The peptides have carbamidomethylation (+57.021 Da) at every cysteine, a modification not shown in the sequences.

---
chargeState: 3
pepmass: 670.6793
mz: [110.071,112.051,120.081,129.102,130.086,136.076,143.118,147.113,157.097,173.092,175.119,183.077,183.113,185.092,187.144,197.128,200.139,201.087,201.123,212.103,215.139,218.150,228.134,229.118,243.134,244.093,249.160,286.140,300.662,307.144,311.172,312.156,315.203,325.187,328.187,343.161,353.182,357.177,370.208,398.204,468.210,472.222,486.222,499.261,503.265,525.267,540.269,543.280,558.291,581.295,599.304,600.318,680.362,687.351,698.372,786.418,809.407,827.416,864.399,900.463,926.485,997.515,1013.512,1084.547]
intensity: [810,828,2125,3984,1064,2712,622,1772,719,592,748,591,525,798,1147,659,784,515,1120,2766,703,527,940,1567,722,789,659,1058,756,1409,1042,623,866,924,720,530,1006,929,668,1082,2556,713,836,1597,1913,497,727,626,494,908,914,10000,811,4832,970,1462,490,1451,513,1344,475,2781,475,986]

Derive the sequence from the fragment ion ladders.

The precursor at m/z 670.6793, charge 3+, has a neutral mass of 2009.016 Da.

y fragments, read from the C-terminus, starting with one water and one proton (19.018):
y1 147.113: +128.095 = K
y2 307.144: +160.031 = C(+57.02)
y4 503.265: +196.121 = perhaps P + V (order unknown)
y5 600.318: +97.053 = P
y6 687.351: +87.033 = S
y7 786.418: +99.067 = V
y8 900.463: +114.045 = N
y9 997.515: +97.052 = P
y10 1084.547: +87.032 = S
Remainder from the last y ion to MH+: 925.48 = unidentified residues

Series: b; read from: N-terminus; start: a proton (1.007):
b2 201.087: +200.080 = perhaps A + E (order unknown)
b ion 486.222: +285.135 = perhaps E + R, or V + W (order unknown)
b ion 599.304: +113.082 = L/I
b ion 698.372: +99.068 = V
b ion 827.416: +129.044 = E
b ion 926.485: +99.069 = V
b ion 1013.512: +87.027 = S

Combined: {200.080}{285.135}LVEVSPNVSP{196.121}CK. These steps give only the mass of each gap. Read L as L or I.

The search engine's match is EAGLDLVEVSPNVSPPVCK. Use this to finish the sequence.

EA weighs 200.080, for the gap of 200.080.
GLD weighs 285.132, for the gap of 285.135.
PV weighs 196.121, for the gap of 196.121.
Its calculated mass is 2009.014 Da, and the precursor gives 2009.016.

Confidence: almost certain
Identified fragments: 129.102 = y1-H2O, 130.086 = y1-NH3, 147.113 = y1, 157.097 = int SP-CO, 173.092 = a2, 183.077 = b2-H2O, 185.092 = int SP, 197.128 = int PV, 201.087 = b2, 201.123 = int LD-CO, 212.103 = int PN, 229.118 = int LD, 286.140 = int GLD, 300.662 = y5 2+, 307.144 = y2, 311.172 = int PNV, 328.187 = int DLV, 353.182 = b4-H2O, 357.177 = int AGLD, 398.204 = int VSPN, 468.210 = b5-H2O, 486.222 = b5, 499.261 = y9 2+, 503.265 = y4, 581.295 = b6-H2O, 599.304 = b6, 600.318 = y5, 680.362 = b7-H2O, 687.351 = y6, 698.372 = b7, 786.418 = y7, 809.407 = b8-H2O, 827.416 = b8, 900.463 = y8, 926.485 = b9, 997.515 = y9, 1013.512 = b10, 1084.547 = y10